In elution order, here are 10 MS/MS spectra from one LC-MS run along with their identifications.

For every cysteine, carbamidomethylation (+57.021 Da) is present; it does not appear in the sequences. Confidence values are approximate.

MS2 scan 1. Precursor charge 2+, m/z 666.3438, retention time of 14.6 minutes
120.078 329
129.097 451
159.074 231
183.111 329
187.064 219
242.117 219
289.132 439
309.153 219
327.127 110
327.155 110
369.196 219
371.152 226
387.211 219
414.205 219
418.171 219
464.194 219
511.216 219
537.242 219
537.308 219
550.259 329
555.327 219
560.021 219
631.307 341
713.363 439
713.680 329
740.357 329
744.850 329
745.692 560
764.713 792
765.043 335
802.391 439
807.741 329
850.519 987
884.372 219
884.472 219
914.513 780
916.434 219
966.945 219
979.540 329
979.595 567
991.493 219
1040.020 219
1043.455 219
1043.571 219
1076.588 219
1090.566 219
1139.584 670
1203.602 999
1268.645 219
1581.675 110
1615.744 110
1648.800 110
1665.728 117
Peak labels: {"y8": 914.513, "y9": 1043.571, "y10": 1203.602, "b2": 289.132, "b3": 418.171, "b6": 713.363, "y5-CH4SO": 555.327, "y8-CH4SO": 850.519, "y10-CH4SO": 1139.584}
Assignment: KCEPVVM[+15.9949]TVPR - good, 90%
Precursor error: -0.5 ppm
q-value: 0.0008

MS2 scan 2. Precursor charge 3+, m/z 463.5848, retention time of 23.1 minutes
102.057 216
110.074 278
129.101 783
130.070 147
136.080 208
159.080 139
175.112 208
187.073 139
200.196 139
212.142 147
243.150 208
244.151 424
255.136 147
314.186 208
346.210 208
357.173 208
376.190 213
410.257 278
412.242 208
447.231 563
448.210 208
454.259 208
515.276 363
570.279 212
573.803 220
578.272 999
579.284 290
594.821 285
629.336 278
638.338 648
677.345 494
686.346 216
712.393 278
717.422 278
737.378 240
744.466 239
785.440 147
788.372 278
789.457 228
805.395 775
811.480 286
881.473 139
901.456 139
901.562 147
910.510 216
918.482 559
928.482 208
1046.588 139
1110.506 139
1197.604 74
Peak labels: {"y3": 376.190, "y4": 447.231, "y5": 578.272, "y6": 677.345, "y7": 805.395, "y8": 918.482, "y9": 1046.588, "b2": 187.073, "b7": 712.393, "b8": 811.480, "y7-NH3": 788.372, "y8-NH3": 901.456, "y9-NH3^2": 515.276, "b12-NH3": 1197.604}
Assignment: GEGVKLQVMANSR - firm, 99%
Precursor error: +6.0 ppm
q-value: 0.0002

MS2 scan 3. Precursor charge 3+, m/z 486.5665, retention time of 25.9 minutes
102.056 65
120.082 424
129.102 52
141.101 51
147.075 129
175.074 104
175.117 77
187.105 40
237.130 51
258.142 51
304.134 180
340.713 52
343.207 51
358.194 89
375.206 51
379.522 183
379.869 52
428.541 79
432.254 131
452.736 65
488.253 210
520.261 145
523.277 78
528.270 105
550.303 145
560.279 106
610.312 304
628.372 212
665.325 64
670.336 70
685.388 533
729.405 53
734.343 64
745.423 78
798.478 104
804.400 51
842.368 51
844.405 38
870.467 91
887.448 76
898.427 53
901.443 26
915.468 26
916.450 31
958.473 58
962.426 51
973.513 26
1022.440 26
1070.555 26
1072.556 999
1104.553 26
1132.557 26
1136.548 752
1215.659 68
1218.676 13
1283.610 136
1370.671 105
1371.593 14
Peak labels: {"y1": 175.117, "y4": 550.303, "y5": 665.325, "y8^2": 520.261, "y9": 1136.548, "y9^3": 379.522, "y10": 1283.610, "y11": 1370.671, "b2": 175.074, "y6-NH3": 804.400, "y8-CH4SO^2": 488.253, "y9-CH4SO": 1072.556, "b3-H2O": 304.134, "a2": 147.075, "E immonium": 102.056, "F immonium": 120.082}
Assignment: SSFPAM[+15.9949]RDFVER - firm, 99%
Precursor error: +0.5 ppm
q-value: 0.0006

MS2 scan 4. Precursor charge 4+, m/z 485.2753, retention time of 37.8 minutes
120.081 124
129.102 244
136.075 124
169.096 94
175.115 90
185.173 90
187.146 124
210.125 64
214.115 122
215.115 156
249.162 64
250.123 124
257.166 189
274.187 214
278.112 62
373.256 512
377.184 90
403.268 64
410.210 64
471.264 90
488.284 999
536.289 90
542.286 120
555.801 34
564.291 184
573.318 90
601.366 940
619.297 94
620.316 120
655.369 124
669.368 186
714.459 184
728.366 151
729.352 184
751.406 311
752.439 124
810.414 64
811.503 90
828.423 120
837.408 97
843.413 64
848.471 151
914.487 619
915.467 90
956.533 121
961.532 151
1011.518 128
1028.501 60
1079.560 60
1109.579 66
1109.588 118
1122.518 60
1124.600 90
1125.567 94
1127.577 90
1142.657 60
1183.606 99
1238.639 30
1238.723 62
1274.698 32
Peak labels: {"y2": 274.187, "y3": 373.256, "y4": 488.284, "y5": 601.366, "y6": 714.459, "y7": 811.503, "b2": 214.115, "b3": 377.184, "b11": 1127.577, "b11^2": 564.291, "b13^2": 669.368, "y4-NH3": 471.264, "b11-H2O": 1109.579, "internal PA": 169.096, "internal NY": 278.112, "Y immonium": 136.075}
Assignment: VNYGKKPDGPAPIIDVVR - good, 90%
Precursor error: -0.7 ppm
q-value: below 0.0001

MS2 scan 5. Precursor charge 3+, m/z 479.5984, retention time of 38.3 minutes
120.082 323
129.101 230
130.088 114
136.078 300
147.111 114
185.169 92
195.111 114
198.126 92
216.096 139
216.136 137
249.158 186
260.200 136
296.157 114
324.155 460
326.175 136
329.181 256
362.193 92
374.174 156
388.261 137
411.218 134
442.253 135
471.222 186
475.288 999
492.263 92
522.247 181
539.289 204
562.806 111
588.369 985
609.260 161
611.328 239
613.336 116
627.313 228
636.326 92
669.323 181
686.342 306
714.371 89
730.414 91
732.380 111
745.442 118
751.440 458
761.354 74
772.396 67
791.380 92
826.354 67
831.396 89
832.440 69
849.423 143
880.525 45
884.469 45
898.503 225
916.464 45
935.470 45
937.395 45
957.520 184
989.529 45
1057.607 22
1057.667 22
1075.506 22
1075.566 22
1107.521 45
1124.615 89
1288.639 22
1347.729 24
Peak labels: {"y1": 147.111, "y2": 260.200, "y3": 388.261, "y4": 475.288, "y5": 588.369, "y6": 751.440, "y7": 898.503, "y9": 1124.615, "y9^2": 562.806, "y10^2": 611.328, "b2": 216.136, "b5": 539.289, "b6": 686.342, "b7": 849.423, "y1-NH3": 130.088, "b2-H2O": 198.126, "b3-NH3": 296.157, "b5-NH3": 522.247, "b6-NH3": 669.323, "b7-H2O": 831.396, "internal PPE": 324.155, "internal ISQ": 329.181, "internal PEF": 374.174, "F immonium": 120.082, "Y immonium": 136.078}
Assignment: SKPPEFYISQIK - firm, 99%
Precursor error: +1.6 ppm
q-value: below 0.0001
Source protein: Collagen alpha-1(VI) chain-like (LOC109098709, A0A9Q9YLS4)

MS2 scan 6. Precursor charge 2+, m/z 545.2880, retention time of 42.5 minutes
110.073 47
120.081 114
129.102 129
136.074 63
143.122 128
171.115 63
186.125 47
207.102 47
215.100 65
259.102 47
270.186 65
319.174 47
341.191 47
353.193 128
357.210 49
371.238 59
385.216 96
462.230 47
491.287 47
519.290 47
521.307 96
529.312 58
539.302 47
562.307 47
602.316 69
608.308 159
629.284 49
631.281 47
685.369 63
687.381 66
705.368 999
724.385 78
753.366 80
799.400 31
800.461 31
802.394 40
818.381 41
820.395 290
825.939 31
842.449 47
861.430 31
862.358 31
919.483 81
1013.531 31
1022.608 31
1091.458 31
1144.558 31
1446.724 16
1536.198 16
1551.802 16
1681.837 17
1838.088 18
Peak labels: {"y5": 608.308, "y6": 705.368, "y6^2": 353.193, "y7": 820.395, "y8": 919.483, "b2": 171.115, "b3": 270.186, "b4": 385.216, "y7-H2O": 802.394, "a2": 143.122, "F immonium": 120.081}
Assignment: GLVDPSQFAR - good, 90%
Precursor error: -0.0 ppm
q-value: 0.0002

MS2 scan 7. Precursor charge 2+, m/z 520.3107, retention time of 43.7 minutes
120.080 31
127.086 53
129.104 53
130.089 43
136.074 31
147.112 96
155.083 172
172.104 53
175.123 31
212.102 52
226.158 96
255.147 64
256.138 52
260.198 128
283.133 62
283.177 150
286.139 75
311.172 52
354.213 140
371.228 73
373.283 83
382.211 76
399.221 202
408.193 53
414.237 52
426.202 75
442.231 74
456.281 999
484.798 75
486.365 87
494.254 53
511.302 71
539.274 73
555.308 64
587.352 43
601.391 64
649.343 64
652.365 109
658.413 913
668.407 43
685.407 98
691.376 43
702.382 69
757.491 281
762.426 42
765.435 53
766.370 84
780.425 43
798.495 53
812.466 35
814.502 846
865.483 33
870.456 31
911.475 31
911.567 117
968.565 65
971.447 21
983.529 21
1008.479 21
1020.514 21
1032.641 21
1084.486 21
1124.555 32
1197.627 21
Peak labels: {"y1": 147.112, "y2": 260.198, "y3": 373.283, "y4": 486.365, "y5": 601.391, "y6": 658.413, "y7": 757.491, "y8": 814.502, "y9": 911.567, "y9^2": 456.281, "y10": 968.565, "y10^2": 484.798, "b5": 382.211, "b9": 780.425, "y1-NH3": 130.089, "b8-H2O": 649.343, "b9-H2O": 762.426, "a5": 354.213, "precursor-H2O^2": 511.302, "internal GP-CO": 127.086, "internal GP": 155.083, "internal GPG": 212.102, "internal GDL": 286.139, "internal GPGV": 311.172, "internal GDLI": 399.221}
Assignment: AGPGVGDLIIK - firm, 99%
Precursor error: -0.5 ppm
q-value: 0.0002

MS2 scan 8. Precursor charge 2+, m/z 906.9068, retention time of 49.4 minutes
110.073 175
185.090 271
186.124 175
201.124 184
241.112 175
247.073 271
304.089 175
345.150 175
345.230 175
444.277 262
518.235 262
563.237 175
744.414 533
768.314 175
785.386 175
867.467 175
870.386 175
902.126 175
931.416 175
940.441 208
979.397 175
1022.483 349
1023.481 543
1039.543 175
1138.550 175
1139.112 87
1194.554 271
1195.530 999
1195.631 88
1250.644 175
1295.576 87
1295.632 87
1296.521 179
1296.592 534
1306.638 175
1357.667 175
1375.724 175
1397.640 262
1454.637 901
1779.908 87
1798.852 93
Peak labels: {"y3": 345.230, "y7": 744.414, "y9": 1022.483, "y11": 1194.554, "y12": 1295.576, "b2": 247.073, "b5": 518.235}
Assignment: MDIGTTGDDYANDVVAR - good, 90%
Precursor error: -0.3 ppm
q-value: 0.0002

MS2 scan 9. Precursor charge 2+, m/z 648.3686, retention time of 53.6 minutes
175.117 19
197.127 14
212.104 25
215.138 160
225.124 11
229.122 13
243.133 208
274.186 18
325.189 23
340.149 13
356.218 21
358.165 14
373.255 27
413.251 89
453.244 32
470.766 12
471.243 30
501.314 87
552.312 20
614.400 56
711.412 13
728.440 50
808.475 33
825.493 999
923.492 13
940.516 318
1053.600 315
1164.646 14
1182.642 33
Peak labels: {"y1": 175.117, "y8": 940.516, "y8^2": 470.766, "y9": 1053.600, "y10": 1182.642, "b2": 243.133, "b3": 356.218, "y8-NH3": 923.492, "y10-H2O": 1164.646, "b2-H2O": 225.124, "a2": 215.138}
Assignment: LELQQLELGPR - good, 90%
Precursor error: -1.4 ppm
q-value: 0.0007

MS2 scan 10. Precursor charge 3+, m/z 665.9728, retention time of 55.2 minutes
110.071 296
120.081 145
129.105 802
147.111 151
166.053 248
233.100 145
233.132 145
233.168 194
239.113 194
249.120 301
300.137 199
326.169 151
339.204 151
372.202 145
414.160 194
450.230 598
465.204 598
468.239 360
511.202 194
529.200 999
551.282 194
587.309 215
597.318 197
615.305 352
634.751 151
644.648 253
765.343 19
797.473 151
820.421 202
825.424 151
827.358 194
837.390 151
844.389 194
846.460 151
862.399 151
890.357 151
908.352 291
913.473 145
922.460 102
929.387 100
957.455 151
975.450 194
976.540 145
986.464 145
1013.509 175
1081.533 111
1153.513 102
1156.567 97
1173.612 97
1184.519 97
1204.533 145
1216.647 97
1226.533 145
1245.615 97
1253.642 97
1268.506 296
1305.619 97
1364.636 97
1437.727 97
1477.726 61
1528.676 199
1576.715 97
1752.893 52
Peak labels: {"y1": 166.053, "y4": 529.200, "y7": 908.352, "y10": 1268.506, "y10^2": 634.751, "y12": 1528.676, "b3": 339.204, "b4": 468.239, "b5": 615.305, "b8": 975.450, "y2-CH4SO": 239.113, "y4-CH4SO": 465.204, "y4-H2O": 511.202, "y7-H2O": 890.357, "b4-H2O": 450.230, "b8-H2O": 957.455, "a5": 587.309, "H immonium": 110.071, "F immonium": 120.081}
Assignment: [-17.0265]-QVKEFISCLQNHPEHM[+15.9949] - firm, 99%
Precursor error: -0.6 ppm
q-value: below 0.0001

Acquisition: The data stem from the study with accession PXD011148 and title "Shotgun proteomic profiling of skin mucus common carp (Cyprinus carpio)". In terms of species, the sample is from Cyprinus carpio. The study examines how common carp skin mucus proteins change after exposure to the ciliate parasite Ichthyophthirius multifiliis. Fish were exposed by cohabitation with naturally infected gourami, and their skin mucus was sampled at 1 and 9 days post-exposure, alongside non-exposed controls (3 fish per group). Digestion was done with trypsin. The instrument in this experiment was TripleTOF 5600.